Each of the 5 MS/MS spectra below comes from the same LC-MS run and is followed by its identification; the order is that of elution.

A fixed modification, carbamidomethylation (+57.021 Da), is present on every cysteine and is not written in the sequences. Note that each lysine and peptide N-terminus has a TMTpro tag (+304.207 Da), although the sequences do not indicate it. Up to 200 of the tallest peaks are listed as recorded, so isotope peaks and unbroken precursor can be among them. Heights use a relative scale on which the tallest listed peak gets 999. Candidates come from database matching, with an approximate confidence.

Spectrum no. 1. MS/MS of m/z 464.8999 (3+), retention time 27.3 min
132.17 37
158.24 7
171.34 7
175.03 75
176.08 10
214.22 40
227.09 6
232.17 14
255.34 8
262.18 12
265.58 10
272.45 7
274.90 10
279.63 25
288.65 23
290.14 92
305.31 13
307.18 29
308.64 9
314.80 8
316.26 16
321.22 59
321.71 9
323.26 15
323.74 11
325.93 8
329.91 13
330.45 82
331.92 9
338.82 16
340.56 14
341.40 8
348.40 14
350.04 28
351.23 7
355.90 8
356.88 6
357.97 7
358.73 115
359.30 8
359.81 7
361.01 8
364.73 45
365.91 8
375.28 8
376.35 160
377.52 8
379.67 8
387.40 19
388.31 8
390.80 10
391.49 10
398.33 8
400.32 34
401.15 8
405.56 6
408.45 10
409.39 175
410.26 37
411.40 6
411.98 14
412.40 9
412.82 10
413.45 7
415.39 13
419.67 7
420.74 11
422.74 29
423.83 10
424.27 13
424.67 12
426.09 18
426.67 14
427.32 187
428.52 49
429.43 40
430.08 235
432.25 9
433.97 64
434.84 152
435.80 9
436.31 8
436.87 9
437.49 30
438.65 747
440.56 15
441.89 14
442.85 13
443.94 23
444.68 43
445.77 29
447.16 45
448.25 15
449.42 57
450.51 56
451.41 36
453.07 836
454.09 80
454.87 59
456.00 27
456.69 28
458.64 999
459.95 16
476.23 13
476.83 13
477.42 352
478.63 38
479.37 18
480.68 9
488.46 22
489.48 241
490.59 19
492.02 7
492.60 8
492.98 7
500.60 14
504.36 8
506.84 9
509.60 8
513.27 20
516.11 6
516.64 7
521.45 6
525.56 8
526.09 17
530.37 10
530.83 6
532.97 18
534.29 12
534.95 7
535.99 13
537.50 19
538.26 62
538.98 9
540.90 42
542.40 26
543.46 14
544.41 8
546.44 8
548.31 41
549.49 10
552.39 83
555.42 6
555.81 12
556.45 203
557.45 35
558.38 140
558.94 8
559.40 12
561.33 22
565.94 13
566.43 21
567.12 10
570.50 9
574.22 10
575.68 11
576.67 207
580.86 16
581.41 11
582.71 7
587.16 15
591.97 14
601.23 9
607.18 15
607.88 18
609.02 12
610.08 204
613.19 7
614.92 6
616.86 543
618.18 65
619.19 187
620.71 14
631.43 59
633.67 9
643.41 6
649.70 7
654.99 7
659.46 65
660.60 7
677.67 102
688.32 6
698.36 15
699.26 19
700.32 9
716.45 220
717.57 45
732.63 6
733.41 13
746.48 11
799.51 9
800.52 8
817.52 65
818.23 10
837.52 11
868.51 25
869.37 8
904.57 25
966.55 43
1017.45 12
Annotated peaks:
- y2 +DR, 290.14
- y3 +H, 427.32
- y4 +E, 556.45
- y5 +C, 716.45
- y5++, 358.73
- y6 +T, 817.52
- y7 +S, 904.57
- y7++, 453.07
- b1 +A, 376.35
- b2 +L, 489.48
- b3 +S, 576.67
- b4 +T, 677.67
- b6 +CE, 966.55
- b7++ +H, 552.39
- b8++ +D, 610.08
- b3-H2O, 558.38
- b4-H2O++, 330.45
- y6++ or y3-H2O, 409.39
- b1 M+1, 377.52
- y3 M+1, 428.52
- b2 M+1, 490.59
- y4 M+1, 557.45
- y5 M+1, 717.57
Sequence: ALSTCEHDR
Confidence: high
Other contenders: none

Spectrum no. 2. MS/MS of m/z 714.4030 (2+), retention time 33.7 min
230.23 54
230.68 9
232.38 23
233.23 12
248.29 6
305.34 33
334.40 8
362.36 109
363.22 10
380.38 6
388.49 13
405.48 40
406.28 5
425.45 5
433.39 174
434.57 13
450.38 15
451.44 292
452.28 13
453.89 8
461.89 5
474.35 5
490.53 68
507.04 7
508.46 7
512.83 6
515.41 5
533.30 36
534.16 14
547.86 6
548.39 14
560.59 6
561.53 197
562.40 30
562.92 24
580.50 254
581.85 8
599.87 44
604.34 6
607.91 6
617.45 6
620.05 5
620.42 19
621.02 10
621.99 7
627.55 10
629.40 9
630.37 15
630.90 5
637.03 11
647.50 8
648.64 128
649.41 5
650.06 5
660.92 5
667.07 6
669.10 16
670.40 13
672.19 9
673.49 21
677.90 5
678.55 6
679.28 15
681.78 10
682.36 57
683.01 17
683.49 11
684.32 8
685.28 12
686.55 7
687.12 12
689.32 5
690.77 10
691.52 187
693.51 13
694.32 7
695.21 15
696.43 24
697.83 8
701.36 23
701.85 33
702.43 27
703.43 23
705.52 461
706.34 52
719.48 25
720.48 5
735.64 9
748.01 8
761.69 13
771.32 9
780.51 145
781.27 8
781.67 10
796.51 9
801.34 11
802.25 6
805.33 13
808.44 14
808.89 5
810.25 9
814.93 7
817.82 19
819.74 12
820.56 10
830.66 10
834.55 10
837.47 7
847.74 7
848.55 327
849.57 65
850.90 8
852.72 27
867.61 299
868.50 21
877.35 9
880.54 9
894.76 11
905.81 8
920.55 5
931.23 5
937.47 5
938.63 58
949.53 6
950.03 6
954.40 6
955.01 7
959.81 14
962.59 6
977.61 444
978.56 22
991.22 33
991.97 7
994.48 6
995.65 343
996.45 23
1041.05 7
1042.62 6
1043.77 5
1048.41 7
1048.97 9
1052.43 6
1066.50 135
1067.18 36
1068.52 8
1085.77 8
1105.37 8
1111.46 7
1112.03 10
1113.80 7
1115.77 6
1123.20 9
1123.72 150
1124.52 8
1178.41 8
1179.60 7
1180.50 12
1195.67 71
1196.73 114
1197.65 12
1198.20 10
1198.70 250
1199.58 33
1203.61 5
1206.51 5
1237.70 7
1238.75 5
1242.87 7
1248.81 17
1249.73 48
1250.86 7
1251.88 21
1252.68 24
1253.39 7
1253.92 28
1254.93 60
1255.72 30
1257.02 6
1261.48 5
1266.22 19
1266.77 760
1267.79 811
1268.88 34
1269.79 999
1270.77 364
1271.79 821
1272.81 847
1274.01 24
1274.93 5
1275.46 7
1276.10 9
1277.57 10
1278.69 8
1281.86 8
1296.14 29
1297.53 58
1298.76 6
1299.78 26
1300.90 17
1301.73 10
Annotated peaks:
- y1 +K, 451.44
- y2 +E, 580.50
- y4 +AE, 780.51
- y5 +S, 867.61
- y6 +A, 938.63
- y7 +G, 995.65
- y8 +A, 1066.50
- b1 +G, 362.36
- b2 +A, 433.39
- b3 +G, 490.53
- b4 +A, 561.53
- b5 +S, 648.64
- b6 +A, 719.48
- b7 +E, 848.55
- b8 +E, 977.61
- a2, 405.48
- y3-H2O or a6, 691.52
- p-H2O++, 705.52
- b1 M+1, 363.22
- b2 M+1, 434.57
- y1 M+1, 452.28
- b6 M+1, 720.48
- y5 M+1, 868.50
- y7 M+1, 996.45
Sequence: GAGASAEEK
Confidence: high
Other contenders: none

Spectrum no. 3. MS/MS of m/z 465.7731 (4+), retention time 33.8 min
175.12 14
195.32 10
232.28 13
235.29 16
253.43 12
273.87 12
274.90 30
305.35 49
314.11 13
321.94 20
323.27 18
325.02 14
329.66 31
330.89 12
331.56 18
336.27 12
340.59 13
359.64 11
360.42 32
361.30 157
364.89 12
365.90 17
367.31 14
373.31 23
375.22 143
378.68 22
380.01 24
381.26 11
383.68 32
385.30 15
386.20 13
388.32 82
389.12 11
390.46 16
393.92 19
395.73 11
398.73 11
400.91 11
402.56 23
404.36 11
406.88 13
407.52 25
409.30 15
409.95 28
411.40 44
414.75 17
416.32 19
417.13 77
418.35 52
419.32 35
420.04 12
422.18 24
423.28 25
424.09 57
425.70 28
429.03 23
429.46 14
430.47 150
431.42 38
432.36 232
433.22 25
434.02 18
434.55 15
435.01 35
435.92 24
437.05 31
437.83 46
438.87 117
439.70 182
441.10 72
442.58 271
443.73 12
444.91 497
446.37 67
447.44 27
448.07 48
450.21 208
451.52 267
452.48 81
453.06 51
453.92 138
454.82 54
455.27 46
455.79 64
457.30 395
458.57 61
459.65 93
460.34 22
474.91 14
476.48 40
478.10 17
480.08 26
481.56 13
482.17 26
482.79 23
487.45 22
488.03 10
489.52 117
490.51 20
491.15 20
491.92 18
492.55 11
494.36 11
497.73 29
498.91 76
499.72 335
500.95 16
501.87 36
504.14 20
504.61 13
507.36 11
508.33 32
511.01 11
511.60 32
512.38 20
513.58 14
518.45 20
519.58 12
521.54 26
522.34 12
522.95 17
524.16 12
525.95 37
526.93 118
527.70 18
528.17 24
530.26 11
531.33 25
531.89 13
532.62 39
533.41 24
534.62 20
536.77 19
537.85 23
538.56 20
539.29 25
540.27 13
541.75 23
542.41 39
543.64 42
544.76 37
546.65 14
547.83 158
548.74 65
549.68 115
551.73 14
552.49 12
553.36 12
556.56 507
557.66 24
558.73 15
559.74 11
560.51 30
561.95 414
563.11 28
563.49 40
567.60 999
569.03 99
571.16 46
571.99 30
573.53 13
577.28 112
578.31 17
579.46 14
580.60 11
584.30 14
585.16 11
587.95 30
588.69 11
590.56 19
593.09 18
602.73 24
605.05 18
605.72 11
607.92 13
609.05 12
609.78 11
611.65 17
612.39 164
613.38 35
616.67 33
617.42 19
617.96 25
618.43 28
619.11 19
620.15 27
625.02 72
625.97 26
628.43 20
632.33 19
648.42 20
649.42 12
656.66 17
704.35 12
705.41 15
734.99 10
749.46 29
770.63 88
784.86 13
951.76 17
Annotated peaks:
- y1 +K, 451.52
- y2++ +K, 442.58
- y3++ +N, 499.72
- y4++ +N, 556.56
- b2 +FC, 612.39
- b3 +H, 749.46
- b3++, 375.22
- b4++ +N, 432.36
- b5++ +N, 489.52
- y1 M+1, 452.48
- b2 M+1, 613.38
Sequence: FCHNNKK
Confidence: high
Other contenders: none

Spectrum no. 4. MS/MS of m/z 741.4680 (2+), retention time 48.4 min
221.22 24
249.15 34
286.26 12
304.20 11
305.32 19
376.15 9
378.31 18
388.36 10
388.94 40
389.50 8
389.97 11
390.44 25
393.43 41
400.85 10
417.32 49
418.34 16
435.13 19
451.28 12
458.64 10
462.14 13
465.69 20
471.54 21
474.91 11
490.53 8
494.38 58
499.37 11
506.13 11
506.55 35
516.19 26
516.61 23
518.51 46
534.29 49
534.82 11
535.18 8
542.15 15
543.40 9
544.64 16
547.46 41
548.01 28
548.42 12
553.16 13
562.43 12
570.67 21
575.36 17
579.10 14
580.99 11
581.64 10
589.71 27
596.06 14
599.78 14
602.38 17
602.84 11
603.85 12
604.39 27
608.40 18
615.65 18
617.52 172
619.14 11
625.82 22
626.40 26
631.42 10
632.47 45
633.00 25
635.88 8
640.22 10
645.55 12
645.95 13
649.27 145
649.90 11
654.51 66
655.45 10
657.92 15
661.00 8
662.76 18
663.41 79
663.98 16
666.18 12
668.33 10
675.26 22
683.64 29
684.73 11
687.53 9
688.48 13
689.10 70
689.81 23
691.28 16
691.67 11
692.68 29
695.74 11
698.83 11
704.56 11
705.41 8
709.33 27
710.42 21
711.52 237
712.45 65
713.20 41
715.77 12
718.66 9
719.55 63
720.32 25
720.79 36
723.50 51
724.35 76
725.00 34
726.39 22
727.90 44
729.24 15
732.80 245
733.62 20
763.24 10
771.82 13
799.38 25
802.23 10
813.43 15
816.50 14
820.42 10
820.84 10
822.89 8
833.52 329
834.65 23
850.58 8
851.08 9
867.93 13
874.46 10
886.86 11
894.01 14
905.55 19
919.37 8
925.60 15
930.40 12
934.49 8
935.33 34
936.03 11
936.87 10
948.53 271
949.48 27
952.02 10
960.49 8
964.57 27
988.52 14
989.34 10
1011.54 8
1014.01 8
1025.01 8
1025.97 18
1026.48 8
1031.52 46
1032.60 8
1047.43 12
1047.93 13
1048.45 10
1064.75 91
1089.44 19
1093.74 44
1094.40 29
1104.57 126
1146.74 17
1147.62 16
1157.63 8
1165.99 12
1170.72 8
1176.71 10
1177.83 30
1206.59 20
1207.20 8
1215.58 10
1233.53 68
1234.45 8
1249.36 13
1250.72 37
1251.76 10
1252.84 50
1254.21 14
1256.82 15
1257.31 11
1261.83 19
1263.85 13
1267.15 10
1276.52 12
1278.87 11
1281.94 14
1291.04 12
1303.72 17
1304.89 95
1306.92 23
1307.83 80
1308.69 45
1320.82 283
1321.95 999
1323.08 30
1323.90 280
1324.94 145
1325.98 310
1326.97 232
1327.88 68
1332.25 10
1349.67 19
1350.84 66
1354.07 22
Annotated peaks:
- y5, 632.47
- y6 +K, 1064.75
- b3 +LKN, 964.57
- b4 +E, 1093.74
- b6 +IT, 1307.83
- b2-NH3, 833.52
- a1, 390.44
- p-H2O++, 732.80
- b2-NH3 M+1, 834.65
- b6 M+1, 1308.69
Sequence: LKNEITR
Confidence: fairly high
Other contenders: none

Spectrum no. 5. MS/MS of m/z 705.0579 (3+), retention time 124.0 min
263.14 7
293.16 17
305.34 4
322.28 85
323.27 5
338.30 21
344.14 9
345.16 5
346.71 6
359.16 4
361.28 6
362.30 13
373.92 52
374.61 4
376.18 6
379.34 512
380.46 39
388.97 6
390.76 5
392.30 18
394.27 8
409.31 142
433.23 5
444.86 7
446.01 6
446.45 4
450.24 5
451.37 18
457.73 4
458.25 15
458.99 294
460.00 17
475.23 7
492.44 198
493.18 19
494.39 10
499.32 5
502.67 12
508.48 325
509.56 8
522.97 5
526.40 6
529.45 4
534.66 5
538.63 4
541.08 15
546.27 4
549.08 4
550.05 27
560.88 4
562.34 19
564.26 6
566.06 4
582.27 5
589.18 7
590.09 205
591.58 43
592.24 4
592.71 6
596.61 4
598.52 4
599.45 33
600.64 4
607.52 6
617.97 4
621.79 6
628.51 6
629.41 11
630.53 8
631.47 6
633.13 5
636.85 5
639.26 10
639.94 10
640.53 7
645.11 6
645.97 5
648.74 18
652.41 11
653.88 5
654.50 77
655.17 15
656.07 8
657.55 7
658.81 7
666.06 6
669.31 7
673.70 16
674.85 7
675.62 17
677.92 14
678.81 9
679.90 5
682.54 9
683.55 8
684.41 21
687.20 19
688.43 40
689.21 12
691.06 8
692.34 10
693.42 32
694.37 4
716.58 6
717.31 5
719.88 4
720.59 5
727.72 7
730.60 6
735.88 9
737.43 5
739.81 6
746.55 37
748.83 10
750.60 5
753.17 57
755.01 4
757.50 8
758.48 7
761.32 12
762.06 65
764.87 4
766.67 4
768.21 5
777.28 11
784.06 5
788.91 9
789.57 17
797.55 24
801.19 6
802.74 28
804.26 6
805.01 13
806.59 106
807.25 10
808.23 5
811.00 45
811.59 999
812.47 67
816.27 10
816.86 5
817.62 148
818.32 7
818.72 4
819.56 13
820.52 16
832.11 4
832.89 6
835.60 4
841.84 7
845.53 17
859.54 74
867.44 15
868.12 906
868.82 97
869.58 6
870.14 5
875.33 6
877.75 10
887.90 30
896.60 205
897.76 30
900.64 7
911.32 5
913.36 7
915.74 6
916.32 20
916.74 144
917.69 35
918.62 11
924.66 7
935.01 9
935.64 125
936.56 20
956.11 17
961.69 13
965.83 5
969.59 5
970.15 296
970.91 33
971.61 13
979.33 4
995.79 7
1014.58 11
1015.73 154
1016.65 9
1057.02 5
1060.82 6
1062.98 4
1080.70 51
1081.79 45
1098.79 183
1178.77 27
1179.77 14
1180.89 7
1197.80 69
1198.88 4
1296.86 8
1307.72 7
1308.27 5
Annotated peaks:
- y2 +FR, 322.28
- y3 +G, 379.34
- y4 +L, 492.44
- y5 +V, 591.58
- y7 +TN, 806.59
- y8 +E, 935.64
- y9 +Y, 1098.79
- y9++, 550.05
- y10 +V, 1197.80
- y10++, 599.45
- y12++ +AV, 684.41
- b4, 746.55
- b5 +A, 817.62
- b5++, 409.31
- b6 +V, 916.74
- b6++, 458.99
- b7 +V, 1015.73
- b7++, 508.48
- b8 +Y, 1178.77
- b8++, 590.09
- b9++ +E, 654.50
- b11++ +TN, 762.06
- b12++ +V, 811.59
- b13++ +L, 868.12
- b14++ +G, 896.60
- b15++ +F, 970.15
- y6-NH3, 688.43
- y9-H2O, 1080.70
- b11-H2O++, 753.17
- b12-H2O++, 802.74
- y3 M+1, 380.46
- b6 M+1, 917.69
- y8 M+1, 936.56
- b7 M+1, 1016.65
- b8 M+1, 1179.77
- y10 M+1, 1198.88
Sequence: QELAAVVYETNVLGFR
Confidence: high
Other contenders: none

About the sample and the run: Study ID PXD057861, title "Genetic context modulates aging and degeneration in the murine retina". The sample was prepared from Mus musculus. The protein sample was treated with trypsin for digestion. Tandem mass spectra were obtained on Orbitrap Eclipse by means of CID fragmentation. Fragment tolerance: 0.5 m/z.